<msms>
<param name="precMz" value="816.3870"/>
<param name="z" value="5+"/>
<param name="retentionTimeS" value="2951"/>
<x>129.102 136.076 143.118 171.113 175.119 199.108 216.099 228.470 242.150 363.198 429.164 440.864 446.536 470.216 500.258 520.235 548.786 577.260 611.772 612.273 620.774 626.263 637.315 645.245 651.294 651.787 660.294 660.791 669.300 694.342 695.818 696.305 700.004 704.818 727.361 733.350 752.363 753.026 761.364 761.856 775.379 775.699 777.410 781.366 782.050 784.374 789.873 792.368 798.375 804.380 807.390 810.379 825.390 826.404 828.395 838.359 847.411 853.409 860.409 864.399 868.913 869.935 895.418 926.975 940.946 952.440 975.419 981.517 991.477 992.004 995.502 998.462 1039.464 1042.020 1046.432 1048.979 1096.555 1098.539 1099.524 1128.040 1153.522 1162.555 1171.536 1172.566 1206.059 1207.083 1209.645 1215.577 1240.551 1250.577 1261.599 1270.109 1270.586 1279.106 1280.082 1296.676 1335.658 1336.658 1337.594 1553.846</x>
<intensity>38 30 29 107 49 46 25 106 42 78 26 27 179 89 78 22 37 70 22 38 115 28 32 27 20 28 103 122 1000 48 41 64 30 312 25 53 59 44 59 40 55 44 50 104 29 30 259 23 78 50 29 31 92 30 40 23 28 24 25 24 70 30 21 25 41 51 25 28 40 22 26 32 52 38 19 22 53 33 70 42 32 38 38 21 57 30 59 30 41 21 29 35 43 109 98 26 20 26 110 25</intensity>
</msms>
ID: TPGDVLRLEDISKEPSDETDGSSAGLAPSNSGNSGHHSTR (very high, 99%)
Mods: none; Share of listed intensity explained: 78%; Bond coverage: 29 of 39; Organism: Homo sapiens
Peak labels: [(171.11, "a2"), (175.12, "y1"), (199.11, "b2"), (216.10, "SAG internal"), (242.15, "AGL internal"), (363.20, "y3"), (429.16, "EPSD internal"), (446.54, "y13+++"), (470.22, "b5"), (500.26, "y4"), (520.24, "y10++"), (548.79, "b10++"), (577.26, "y11++"), (611.77, "y12-H2O++"), (612.27, "y12-NH3++"), (620.77, "y12++"), (637.32, "y5"), (660.29, "y13-H2O++"), (660.79, "y13-NH3++"), (669.30, "y13++"), (694.34, "y6"), (695.82, "y14-H2O++"), (696.31, "y14-NH3++"), (704.82, "y14++"), (733.35, "b20+++"), (752.36, "b21+++"), (761.36, "y15++"), (777.41, "b14++"), (781.37, "y7"), (789.87, "y16++"), (810.38, "b23+++"), (825.39, "y17++"), (860.41, "y18-NH3++"), (868.91, "y18++"), (895.42, "y8"), (926.98, "b17++"), (940.95, "y20++"), (952.44, "y9"), (981.52, "b9"), (991.48, "b18++"), (998.46, "y21++"), (1039.46, "y10"), (1042.02, "b19++"), (1048.98, "y22++"), (1096.56, "b10"), (1099.52, "b20++"), (1128.04, "b21++"), (1153.52, "y11"), (1162.56, "b22-H2O++"), (1171.54, "b22++"), (1206.06, "b23-H2O++"), (1209.65, "b11"), (1240.55, "y12"), (1250.58, "b24++"), (1270.11, "b25-H2O++"), (1270.59, "b25-NH3++"), (1279.11, "b25++"), (1296.68, "b12"), (1335.66, "b26++"), (1337.59, "y13"), (1553.85, "b14")]

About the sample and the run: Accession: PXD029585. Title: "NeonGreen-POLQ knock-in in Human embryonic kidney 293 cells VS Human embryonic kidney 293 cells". Sample: Homo sapiens. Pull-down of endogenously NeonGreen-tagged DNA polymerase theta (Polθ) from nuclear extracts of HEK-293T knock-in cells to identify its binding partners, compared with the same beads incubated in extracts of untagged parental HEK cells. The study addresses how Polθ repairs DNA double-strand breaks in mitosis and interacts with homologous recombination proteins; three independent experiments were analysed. Conditions of this sample: strain: HEK-293T; material: nuclear extract; extract: mNeonGreen-Trap immunoprecipitation. Protein cleavage by trypsin. Which instrument and fragmentation? Orbitrap Exploris 480 and HCD.